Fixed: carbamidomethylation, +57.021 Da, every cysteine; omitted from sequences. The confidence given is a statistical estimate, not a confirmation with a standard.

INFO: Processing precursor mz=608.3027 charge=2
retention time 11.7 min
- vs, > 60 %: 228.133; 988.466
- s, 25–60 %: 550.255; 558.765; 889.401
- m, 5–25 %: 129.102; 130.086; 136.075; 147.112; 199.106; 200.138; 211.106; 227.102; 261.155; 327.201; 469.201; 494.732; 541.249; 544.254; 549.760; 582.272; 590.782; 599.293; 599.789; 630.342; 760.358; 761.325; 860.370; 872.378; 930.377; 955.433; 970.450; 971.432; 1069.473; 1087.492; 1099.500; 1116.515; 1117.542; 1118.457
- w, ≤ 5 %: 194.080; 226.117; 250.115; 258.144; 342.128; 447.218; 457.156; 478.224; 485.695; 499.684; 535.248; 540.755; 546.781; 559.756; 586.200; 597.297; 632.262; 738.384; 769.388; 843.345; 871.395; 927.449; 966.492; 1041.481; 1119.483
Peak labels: y1 at 147.11 | y2 at 261.16 | y4 at 469.20 | y5 at 597.30 | y6 at 760.36 | y7 at 889.40 | y8 at 988.47 | y8^2+ at 494.73 | y9 at 1116.52 | y9^2+ at 558.77 | b2 at 228.13 | b3 at 327.20 | b8 at 955.43 | b8^2+ at 478.22 | b9 at 1069.47 | b9^2+ at 535.25 | y1-H2O at 129.10 | y1-NH3 at 130.09 | y7-H2O at 871.40 | y7-NH3 at 872.38 | y8-H2O at 970.45 | y8-NH3 at 971.43 | y9-NH3 at 1099.50 | y9-H2O^2+ at 549.76 | y9-NH3^2+ at 550.26 | b2-NH3 at 211.11 | a2 at 200.14 | a8 at 927.45 | precursor-H2O^2+ at 599.29 | precursor-NH3^2+ at 599.79 | Y immonium at 136.08
Putative peptide: VQVEYKGENK with a sodium ion in place of a proton (+21.982 Da); the site is not settled
Posterior probability: 90%
Species: Caenorhabditis elegans

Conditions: Species sampled: Caenorhabditis elegans. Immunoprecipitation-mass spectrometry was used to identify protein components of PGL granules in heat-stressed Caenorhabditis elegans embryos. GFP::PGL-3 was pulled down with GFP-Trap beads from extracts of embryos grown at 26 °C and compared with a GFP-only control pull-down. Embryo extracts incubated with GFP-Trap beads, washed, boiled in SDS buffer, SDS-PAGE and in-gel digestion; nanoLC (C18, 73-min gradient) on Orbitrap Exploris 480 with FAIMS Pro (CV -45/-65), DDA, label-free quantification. The digest was prepared with trypsin. Fragmentation was carried out by HCD, with Orbitrap Exploris 480 as the instrument.